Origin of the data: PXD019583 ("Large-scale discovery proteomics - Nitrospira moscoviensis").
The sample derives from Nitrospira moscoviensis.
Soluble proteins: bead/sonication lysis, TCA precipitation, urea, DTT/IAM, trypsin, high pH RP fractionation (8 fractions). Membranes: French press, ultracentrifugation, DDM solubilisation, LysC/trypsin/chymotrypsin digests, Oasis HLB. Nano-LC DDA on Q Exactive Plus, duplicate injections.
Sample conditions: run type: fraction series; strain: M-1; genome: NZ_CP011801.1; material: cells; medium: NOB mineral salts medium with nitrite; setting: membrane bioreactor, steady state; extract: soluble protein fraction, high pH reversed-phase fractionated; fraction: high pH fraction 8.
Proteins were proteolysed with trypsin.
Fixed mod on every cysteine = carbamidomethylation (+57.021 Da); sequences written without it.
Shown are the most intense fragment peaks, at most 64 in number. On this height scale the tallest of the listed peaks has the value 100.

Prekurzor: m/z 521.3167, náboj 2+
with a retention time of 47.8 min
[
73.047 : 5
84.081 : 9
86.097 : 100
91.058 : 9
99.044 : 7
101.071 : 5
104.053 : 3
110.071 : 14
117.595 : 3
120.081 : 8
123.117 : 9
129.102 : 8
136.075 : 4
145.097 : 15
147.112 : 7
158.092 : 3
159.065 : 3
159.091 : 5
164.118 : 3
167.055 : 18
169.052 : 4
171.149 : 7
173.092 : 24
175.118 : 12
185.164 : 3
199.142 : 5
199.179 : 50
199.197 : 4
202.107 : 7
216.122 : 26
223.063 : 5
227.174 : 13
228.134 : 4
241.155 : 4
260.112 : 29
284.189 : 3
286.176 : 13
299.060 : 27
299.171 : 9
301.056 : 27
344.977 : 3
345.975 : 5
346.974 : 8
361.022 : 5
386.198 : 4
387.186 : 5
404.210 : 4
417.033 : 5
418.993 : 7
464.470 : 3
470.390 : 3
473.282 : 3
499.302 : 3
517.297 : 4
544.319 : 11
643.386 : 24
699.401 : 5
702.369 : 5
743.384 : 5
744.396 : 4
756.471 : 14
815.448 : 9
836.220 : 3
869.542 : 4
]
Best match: LILNALQEK
Reliability: 99%
Alternatives: none close
Chemical formula: C47H84N12O14
Calculated monoisotopic mass: 1040.6230 Da
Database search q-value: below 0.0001
Taxon: Nitrospira moscoviensis
Observed mass: 1040.619 Da
Labelled peaks: imm. K-NH3 84.081, imm. L/I 86.097, imm. Q 101.071, y1-H2O 129.102, y1 147.112, a2 199.179, b2 227.174, internal LNA 299.171, y3-H2O 386.198, y3-NH3 387.186, y3 404.210, y4 517.297, y6 702.369, y7 815.448